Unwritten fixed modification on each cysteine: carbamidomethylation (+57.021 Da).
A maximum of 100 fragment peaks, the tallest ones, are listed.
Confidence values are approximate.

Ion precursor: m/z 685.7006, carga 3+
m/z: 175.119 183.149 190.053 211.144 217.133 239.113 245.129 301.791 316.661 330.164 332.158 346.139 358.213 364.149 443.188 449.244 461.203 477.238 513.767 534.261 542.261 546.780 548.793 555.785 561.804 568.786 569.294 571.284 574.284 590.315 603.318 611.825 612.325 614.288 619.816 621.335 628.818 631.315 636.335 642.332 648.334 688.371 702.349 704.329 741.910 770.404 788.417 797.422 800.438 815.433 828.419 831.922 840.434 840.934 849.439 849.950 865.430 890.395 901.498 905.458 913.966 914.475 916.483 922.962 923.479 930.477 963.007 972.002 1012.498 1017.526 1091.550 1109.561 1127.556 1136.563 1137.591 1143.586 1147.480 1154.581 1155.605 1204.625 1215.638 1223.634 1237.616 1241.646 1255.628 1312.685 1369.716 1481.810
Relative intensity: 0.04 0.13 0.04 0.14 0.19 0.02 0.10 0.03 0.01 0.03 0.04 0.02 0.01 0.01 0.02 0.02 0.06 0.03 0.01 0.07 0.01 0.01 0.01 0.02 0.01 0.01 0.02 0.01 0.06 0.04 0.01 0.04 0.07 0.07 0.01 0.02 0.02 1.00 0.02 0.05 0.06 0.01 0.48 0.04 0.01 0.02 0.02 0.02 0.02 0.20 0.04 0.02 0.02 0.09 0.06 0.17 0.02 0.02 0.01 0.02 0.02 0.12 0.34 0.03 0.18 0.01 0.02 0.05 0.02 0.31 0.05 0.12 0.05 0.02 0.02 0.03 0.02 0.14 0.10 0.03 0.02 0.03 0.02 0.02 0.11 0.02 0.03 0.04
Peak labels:
175.119: y1
183.149: a2
211.144: b2
217.133: internal PF-CO
239.113: internal TH
245.129: internal PF
330.164: internal SEI
332.158: internal PFS
346.139: internal FSE-H2O
358.213: b3
364.149: internal FSE
461.203: internal PFSE
477.238: y4
534.261: y5
568.786: y11-H2O(2+)
569.294: y11-NH3(2+)
574.284: b5
611.825: b11-H2O(2+)
614.288: y6-NH3
619.816: y12-NH3(2+)
631.315: y6
702.349: y7
797.422: y8-H2O
815.433: y8
840.434: y16-H2O(2+)
840.934: y16-NH3(2+)
849.439: y16(2+)
901.498: b8
913.966: y17-H2O(2+)
914.475: y17-NH3(2+)
916.483: y9
922.962: y17(2+)
963.007: y18-NH3(2+)
1017.526: y10
1136.563: y11-H2O
1154.581: y11
1237.616: y12-H2O
1255.628: y12
1481.810: y14
Suggested sequence: LPFSEILTHTTIAPGSSQR
P(correct): 0.99
PTMs: none
Share of listed intensity explained: 71%
Bonds covered: 13 of 18
Measured neutral mass: 2054.080 Da
Order taken from the database: L1-P2, S4-E5, S16-Q18

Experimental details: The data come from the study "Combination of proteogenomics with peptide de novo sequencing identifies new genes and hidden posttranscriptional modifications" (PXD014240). Taxonomy: Sordaria macrospora. Conditions of this sample: strain: R19027 (wild type); genotype: wild type; genome: PRJNA391581; material: mycelium; time: 7 days; medium: BMM liquid medium; method: trypsin digestion, pH 8. Enzymatic digestion was performed using trypsin.